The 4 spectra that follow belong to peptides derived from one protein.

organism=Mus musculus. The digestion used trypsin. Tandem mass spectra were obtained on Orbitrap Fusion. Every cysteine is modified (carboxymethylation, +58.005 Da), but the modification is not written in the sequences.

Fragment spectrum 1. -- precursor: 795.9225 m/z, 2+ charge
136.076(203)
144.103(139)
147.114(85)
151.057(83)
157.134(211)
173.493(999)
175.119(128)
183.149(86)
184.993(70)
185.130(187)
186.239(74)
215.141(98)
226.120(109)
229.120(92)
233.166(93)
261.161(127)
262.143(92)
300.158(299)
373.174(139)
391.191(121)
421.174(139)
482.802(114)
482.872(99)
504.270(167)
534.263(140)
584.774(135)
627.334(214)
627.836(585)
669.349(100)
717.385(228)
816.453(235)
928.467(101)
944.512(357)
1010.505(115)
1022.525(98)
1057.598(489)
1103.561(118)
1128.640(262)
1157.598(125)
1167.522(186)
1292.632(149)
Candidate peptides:
1. ALDYALQVNVIEDK	confident
Marked peaks:
m/z 147.114: y1
m/z 262.143: y2
m/z 504.270: y4
m/z 717.385: y6
m/z 816.453: y7
m/z 944.512: y8
m/z 1057.598: y9
m/z 1128.640: y10
m/z 185.130: b2
m/z 300.158: b3
m/z 534.263: b5
m/z 373.174: y3-H2O
m/z 157.134: a2
m/z 229.120: LD internal
m/z 136.076: imm(Y)

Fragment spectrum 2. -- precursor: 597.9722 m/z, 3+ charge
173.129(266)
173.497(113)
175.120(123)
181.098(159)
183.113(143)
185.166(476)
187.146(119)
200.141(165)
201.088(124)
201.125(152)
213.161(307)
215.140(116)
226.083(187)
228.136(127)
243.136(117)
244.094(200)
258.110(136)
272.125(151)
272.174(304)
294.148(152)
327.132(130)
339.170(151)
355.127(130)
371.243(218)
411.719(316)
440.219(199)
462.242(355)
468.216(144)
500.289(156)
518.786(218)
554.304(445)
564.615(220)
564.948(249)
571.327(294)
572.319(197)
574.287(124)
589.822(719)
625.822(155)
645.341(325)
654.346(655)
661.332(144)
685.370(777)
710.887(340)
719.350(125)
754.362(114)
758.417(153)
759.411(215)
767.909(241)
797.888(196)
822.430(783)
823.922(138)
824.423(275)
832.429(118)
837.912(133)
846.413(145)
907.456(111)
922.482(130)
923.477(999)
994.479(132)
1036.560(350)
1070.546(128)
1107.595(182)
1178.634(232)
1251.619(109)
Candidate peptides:
1. GAENLEAALTHNAEVPR	confident
Marked peaks:
m/z 175.120: y1
m/z 272.174: y2
m/z 371.243: y3
m/z 500.289: y4
m/z 571.327: y5
m/z 685.370: y6
m/z 822.430: y7
m/z 411.719: y7²⁺
m/z 923.477: y8
m/z 462.242: y8²⁺
m/z 1036.560: y9
m/z 518.786: y9²⁺
m/z 1107.595: y10
m/z 554.304: y10²⁺
m/z 1178.634: y11
m/z 589.822: y11²⁺
m/z 654.346: y12²⁺
m/z 710.887: y13²⁺
m/z 767.909: y14²⁺
m/z 832.429: y15²⁺
m/z 258.110: b3
m/z 645.341: y12-H2O²⁺
m/z 823.922: y15-NH3²⁺
m/z 355.127: b4-NH3
m/z 468.216: b5-NH3
m/z 187.146: LT-CO internal
m/z 200.141: NL-CO internal
m/z 201.088: AE internal
m/z 215.140: LT internal
m/z 226.083: EN-H2O internal
m/z 228.136: NL internal
m/z 243.136: LE internal
m/z 244.094: EN internal
m/z 272.125: EAA internal

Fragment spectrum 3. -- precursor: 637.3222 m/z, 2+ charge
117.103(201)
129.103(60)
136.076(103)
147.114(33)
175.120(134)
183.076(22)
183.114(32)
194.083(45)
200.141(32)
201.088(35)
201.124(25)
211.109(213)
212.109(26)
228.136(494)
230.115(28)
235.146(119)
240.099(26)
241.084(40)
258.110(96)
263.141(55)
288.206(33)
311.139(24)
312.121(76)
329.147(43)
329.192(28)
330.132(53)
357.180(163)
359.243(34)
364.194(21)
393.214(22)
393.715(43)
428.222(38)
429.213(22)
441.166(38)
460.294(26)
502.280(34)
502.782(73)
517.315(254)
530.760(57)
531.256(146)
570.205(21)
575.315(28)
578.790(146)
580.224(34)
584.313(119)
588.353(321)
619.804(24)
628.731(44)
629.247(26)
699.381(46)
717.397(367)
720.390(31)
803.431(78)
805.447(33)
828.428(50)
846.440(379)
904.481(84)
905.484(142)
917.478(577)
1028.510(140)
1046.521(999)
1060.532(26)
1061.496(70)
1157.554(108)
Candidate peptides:
1. VQEAEEAGTALR	confident
Marked peaks:
m/z 175.120: y1
m/z 288.206: y2
m/z 359.243: y3
m/z 460.294: y4
m/z 517.315: y5
m/z 588.353: y6
m/z 717.397: y7
m/z 846.440: y8
m/z 917.478: y9
m/z 1046.521: y10
m/z 228.136: b2
m/z 357.180: b3
m/z 428.222: b4
m/z 699.381: y7-H2O
m/z 828.428: y8-H2O
m/z 1028.510: y10-H2O
m/z 1157.554: y11-NH3
m/z 578.790: y11-H2O²⁺
m/z 211.109: b2-NH3
m/z 200.141: a2
m/z 183.076: EA-H2O internal
m/z 201.088: EA internal
m/z 230.115: AGT internal
m/z 240.099: QE-H2O internal
m/z 258.110: QE internal
m/z 311.139: QEA-H2O internal
m/z 312.121: EAE-H2O internal
m/z 329.147: QEA internal
m/z 330.132: EAE internal

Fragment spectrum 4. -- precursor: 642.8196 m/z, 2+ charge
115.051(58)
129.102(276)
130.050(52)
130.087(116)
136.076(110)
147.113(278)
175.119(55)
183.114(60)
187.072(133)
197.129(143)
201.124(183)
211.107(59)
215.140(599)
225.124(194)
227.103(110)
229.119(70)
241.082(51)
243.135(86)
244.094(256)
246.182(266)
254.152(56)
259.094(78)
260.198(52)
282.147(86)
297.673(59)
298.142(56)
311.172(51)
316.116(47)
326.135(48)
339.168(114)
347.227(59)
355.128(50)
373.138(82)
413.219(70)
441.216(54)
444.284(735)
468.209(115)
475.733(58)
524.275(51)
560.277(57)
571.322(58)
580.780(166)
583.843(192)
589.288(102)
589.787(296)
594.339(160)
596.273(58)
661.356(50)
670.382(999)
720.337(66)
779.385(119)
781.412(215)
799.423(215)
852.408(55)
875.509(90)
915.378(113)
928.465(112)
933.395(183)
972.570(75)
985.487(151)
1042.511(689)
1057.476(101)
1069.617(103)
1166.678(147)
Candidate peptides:
1. ELGGEEPEPSLK	confident
Marked peaks:
m/z 147.113: y1
m/z 260.198: y2
m/z 347.227: y3
m/z 444.284: y4
m/z 670.382: y6
m/z 799.423: y7
m/z 928.465: y8
m/z 985.487: y9
m/z 1042.511: y10
m/z 243.135: b2
m/z 129.102: y1-H2O
m/z 130.087: y1-NH3
m/z 781.412: y7-H2O
m/z 225.124: b2-H2O
m/z 282.147: b3-H2O
m/z 339.168: b4-H2O
m/z 468.209: b5-H2O
m/z 215.140: a2
m/z 115.051: GG internal
m/z 183.114: SL-H2O internal
m/z 187.072: GE internal
m/z 201.124: SL internal
m/z 227.103: EP internal
m/z 241.082: EE-H2O internal
m/z 244.094: GGE internal
m/z 259.094: EE internal
m/z 316.116: GEE internal
m/z 373.138: GGEE internal
m/z 524.275: PEPSL internal

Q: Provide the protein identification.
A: Arf-GAP with coiled-coil, ANK repeat and PH domain-containing protein 1 (Acap1, Q8K2H4).

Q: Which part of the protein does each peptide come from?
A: GAENLEAALTHNAEVPR (130-146), VQEAEEAGTALR (149-160), ALDYALQVNVIEDK (170-183), ELGGEEPEPSLK (249-260).

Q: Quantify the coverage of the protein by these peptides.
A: Sequence coverage is 7% (55 of 740 residues).